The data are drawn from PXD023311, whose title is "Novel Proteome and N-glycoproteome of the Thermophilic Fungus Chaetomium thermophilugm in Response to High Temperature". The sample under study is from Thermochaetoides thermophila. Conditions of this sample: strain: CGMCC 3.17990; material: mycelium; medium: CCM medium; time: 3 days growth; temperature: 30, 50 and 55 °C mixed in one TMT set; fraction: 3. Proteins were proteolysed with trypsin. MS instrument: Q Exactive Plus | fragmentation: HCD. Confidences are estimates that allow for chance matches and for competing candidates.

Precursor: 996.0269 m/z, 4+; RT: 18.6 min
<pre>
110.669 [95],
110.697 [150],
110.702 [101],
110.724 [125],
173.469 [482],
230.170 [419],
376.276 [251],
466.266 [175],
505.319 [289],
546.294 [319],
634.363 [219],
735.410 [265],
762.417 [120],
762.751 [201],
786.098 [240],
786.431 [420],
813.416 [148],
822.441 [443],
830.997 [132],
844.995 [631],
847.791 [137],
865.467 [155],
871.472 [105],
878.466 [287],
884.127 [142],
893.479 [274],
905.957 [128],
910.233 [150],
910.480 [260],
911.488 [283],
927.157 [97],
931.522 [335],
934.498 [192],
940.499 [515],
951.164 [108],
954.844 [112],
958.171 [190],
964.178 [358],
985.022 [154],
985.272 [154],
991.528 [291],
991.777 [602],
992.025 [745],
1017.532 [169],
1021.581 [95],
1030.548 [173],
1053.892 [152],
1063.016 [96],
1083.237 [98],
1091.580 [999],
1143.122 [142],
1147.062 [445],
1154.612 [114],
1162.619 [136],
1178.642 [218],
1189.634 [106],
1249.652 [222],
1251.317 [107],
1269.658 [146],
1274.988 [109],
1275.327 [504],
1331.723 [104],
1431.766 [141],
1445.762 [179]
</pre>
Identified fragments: no assignments
Leading candidate: unknown